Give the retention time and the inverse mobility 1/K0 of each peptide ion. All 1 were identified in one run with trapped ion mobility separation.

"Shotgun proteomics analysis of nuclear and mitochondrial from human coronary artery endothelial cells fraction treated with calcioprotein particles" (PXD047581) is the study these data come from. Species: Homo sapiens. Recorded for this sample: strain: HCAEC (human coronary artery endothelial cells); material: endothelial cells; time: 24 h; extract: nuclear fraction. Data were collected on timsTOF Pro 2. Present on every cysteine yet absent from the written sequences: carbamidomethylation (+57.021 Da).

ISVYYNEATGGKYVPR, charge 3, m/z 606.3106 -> 1/K0 0.891, RT 22.6 min